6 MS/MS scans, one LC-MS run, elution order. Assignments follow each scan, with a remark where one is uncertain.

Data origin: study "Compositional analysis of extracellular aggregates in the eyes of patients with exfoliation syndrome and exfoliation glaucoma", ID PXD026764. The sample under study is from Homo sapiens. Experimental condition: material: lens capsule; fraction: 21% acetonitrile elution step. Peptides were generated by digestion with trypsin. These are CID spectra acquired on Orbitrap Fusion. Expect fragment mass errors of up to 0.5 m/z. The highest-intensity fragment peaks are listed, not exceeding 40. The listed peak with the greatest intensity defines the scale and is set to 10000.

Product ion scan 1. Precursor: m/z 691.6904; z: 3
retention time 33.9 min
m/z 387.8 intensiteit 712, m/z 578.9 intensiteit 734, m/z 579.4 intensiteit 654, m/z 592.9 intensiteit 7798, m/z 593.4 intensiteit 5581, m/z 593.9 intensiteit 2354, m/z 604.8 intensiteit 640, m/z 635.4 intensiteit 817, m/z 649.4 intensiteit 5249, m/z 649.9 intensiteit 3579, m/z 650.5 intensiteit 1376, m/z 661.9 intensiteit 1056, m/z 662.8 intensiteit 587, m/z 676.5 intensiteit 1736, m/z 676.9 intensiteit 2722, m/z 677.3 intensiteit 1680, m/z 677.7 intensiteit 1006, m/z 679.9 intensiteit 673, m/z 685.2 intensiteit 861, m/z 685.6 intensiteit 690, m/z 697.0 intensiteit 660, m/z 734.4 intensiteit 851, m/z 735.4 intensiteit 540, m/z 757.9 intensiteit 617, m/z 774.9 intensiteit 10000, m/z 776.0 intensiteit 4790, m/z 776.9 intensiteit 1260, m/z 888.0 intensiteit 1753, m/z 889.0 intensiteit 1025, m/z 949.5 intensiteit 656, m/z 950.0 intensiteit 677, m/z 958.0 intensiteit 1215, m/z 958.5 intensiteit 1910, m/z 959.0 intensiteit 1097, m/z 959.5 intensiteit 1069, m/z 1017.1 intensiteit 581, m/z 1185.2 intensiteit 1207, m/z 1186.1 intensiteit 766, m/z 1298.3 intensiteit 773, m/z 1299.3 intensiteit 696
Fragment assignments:
ion	m/z
y5	604.8
y6 +G	661.9
y7 +P(ox)	774.9
y7++	387.8
y8 +I	888.0
y9 +E	1017.1
y13++	679.9
b10	1185.2
b10++	592.9
b11 +I	1298.3
b11++	649.4
b13++ +P(ox)G	734.4
b17++	950.0
y7-NH3	757.9
p-H2O+++	685.6
y6 isotope	662.8
y7 isotope	776.0
y8 isotope	889.0
b10 isotope	1186.1
b11 isotope	1299.3
Match: (tmt)-GRP(ox)GTP(ox)GTAEIP(ox)GP(ox)P(ox)GFR
P(correct): 0.35
Alternatives: anything else [0.65]

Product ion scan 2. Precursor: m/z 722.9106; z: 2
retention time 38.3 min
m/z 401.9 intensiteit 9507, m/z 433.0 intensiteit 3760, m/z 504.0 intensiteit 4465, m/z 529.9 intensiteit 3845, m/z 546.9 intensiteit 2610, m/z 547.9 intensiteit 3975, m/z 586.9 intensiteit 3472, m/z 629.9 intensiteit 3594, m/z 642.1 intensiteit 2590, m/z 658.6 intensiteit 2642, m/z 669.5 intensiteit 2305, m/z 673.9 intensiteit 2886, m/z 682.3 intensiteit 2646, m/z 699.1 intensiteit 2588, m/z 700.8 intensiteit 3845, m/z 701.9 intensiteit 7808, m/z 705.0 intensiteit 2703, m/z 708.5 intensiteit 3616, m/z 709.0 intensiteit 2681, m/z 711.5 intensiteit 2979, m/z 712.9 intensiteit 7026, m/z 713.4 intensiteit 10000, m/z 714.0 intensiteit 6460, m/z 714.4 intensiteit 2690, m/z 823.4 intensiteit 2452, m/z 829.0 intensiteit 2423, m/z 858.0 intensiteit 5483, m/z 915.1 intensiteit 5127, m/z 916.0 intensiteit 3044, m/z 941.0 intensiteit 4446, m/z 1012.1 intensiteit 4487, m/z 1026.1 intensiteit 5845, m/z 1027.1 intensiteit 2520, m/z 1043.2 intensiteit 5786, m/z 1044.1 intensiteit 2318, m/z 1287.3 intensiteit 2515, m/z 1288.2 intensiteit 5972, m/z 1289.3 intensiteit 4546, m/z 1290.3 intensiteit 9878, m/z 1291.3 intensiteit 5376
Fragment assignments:
ion	m/z
y2 +GK(tmt)	433.0
y3 +A	504.0
y5 +GL	673.9
y7 +PS	858.0
y8 +G	915.1
y9 +Q	1043.2
b2 +(tmt)-GD	401.9
b3 +Q	529.9
b4 +G	586.9
b8	941.0
b9 +A	1012.1
p-H2O++	713.4
y8 isotope	916.0
y9 isotope	1044.1
Match: (tmt)-GDQGPSGLAGK(tmt)
P(correct): 0.95
Mods: a TMT 6/10/11-plex tag on the N-terminus and a TMT 6/10/11-plex tag on K11
Mass error: -1.4 ppm

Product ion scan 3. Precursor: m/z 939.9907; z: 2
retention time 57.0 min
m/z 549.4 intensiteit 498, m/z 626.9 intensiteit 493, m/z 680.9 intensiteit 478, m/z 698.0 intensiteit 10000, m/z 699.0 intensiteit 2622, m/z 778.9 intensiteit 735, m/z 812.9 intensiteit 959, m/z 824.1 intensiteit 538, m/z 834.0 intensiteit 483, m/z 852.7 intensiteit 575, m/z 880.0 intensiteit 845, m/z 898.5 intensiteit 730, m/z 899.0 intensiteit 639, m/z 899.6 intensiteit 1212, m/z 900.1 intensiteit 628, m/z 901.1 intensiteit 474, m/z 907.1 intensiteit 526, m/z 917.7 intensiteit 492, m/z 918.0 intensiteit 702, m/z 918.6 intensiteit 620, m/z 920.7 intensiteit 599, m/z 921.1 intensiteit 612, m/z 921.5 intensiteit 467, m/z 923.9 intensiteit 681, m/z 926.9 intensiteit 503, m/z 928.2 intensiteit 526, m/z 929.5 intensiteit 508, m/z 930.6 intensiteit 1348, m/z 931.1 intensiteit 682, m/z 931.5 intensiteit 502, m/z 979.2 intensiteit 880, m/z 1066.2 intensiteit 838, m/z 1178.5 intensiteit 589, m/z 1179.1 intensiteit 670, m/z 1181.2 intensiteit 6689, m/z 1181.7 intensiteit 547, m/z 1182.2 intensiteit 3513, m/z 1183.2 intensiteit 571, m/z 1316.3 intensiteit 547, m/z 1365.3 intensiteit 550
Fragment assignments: none made
Match: unknown

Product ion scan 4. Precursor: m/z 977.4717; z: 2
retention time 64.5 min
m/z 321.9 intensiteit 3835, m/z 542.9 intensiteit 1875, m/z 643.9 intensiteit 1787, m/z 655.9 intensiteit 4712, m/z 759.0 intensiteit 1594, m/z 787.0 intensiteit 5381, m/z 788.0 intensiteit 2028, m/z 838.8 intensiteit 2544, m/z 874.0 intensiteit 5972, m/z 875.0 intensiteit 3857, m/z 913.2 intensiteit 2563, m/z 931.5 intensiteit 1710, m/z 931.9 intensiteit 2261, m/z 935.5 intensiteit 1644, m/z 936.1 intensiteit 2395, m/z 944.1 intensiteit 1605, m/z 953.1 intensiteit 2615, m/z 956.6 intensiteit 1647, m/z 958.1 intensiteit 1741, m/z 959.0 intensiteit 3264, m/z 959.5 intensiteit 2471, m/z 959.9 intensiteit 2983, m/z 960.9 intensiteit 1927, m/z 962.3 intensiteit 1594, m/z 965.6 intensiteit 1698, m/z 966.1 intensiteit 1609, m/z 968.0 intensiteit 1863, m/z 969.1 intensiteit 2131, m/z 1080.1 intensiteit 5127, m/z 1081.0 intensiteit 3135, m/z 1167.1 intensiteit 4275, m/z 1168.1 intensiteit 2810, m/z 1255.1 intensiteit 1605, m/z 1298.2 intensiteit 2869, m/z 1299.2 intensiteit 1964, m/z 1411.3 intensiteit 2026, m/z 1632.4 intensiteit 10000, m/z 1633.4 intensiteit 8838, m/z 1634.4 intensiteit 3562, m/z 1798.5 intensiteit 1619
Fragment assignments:
ion	m/z
y2 +FR	321.9
y9	1080.1
y10 +S	1167.1
y11 +M	1298.2
y12 +L	1411.3
b4	542.9
b5 +L	655.9
b6 +M	787.0
b7 +S	874.0
b14	1632.4
y8-NH3	966.1
b8-H2O	953.1
a6	759.0
p-H2O++	968.0
p-NH3++	969.1
b6 isotope	788.0
b7 isotope	875.0
y9 isotope	1081.0
y10 isotope	1168.1
y11 isotope	1299.2
b14 isotope	1633.4
Match: (tmt)-GGQALMSPGSC(cam)LEDFR
P(correct): 0.75
Alternatives: anything else [0.25]

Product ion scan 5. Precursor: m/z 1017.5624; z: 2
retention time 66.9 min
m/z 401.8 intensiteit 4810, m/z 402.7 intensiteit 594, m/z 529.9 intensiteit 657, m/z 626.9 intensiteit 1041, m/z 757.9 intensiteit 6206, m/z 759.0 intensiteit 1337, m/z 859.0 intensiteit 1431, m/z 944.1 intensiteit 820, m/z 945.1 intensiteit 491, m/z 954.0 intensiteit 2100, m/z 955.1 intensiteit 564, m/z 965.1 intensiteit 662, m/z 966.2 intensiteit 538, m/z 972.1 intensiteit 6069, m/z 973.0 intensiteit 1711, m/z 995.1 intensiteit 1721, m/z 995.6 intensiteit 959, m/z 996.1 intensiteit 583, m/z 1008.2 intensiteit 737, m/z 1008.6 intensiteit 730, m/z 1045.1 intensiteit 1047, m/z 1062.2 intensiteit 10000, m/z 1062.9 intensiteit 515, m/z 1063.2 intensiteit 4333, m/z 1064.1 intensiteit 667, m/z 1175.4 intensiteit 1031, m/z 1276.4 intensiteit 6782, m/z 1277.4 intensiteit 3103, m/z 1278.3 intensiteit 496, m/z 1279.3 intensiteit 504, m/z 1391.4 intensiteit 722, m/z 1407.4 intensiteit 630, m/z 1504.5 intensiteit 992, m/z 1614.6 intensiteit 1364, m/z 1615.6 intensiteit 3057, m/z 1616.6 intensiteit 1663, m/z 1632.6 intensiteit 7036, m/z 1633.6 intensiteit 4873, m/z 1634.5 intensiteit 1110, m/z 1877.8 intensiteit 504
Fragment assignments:
ion	m/z
y6	626.9
y9 +PLQ	965.1
y10 +P	1062.2
y11 +L	1175.4
y12 +T	1276.4
y13 +D	1391.4
y14 +L	1504.5
y15 +Q	1632.6
b2 +(tmt)-GN(deam)	401.8
b3 +Q	529.9
b5 +LD	757.9
b6 +T	859.0
b7 +L	972.1
b10 +PPL	1279.3
b11 +Q	1407.4
y10-NH3	1045.1
y15-H2O	1614.6
b7-H2O	954.0
a7	944.1
p-H2O++	1008.2
b2 isotope	402.7
b5 isotope	759.0
b7 isotope	973.0
y12 isotope	1277.4
y15 isotope	1633.6
Match: (tmt)-GN(deam)QLDTLPPLQGPGQLR
P(correct): 0.80
Alternatives: (tmt)-GNQ(deam)LDTLPPLQGPGQLR [0.15]

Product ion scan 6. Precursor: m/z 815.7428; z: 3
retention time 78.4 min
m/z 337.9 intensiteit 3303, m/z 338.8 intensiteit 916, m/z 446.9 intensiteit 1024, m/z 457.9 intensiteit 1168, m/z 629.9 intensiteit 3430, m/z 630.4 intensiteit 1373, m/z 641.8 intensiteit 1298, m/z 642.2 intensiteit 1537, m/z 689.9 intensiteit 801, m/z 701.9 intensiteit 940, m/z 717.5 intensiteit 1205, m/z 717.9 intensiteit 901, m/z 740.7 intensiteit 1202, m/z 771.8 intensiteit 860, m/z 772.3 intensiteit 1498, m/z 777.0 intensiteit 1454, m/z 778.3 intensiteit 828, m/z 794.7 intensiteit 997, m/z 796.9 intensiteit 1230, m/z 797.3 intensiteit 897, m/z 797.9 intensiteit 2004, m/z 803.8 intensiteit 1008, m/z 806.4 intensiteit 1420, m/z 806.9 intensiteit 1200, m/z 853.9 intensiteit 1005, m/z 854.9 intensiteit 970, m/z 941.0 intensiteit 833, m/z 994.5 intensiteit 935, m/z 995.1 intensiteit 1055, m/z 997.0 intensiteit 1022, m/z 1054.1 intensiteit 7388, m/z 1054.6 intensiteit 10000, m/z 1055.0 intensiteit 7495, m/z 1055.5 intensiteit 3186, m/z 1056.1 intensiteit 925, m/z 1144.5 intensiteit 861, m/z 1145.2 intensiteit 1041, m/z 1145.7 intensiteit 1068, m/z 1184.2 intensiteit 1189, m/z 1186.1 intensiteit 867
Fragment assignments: none made
Match: not identified